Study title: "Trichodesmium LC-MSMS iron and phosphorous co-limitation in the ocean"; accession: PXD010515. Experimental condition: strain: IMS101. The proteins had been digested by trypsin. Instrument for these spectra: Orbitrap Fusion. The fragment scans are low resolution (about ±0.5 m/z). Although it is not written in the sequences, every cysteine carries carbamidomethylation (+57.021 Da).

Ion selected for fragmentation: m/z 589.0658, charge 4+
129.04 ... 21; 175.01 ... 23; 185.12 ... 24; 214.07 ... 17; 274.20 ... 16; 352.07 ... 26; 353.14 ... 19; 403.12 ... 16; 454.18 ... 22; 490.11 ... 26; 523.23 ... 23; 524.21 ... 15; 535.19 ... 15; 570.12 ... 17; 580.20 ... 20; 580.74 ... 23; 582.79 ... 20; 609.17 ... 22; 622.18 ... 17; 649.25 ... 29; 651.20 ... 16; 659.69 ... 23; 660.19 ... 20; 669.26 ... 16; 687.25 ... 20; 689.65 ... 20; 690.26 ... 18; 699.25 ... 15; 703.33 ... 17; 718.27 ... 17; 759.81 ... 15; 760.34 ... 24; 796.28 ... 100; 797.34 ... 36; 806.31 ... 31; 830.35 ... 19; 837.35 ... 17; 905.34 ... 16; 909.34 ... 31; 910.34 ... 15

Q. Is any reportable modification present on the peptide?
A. No, nothing to report.

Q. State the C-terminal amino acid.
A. R, that is, arginine.

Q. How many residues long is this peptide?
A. A total of 20 residues.

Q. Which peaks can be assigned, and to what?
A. 175.01 [y1] | 535.19 [y4] | 649.25 [y5] | 796.28 [y6] | 909.34 [y7] | 580.74 [y9^2] | 609.17 [y10^2] | 659.69 [y11^2] | 580.20 [b5] | 352.07 [b3-H2O] | 690.26 [b6-H2O] | 806.31 [b7-NH3] | 214.07 [a2] | 797.34 [y6+i] | 910.34 [y7+i]

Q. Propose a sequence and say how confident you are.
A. QIQPIKDVITGNHLFNICSR 99%

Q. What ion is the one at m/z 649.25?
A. The ion at m/z 649.25 is y5, corresponding to the last 5 residues (NICSR), charge 1+.

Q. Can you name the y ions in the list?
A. y1, y4, y5, y6, y7, y9, y10 and y11.

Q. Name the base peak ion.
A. The identity of the m/z 796.28 peak is y6: the last 6 residues (FNICSR), charge 1+.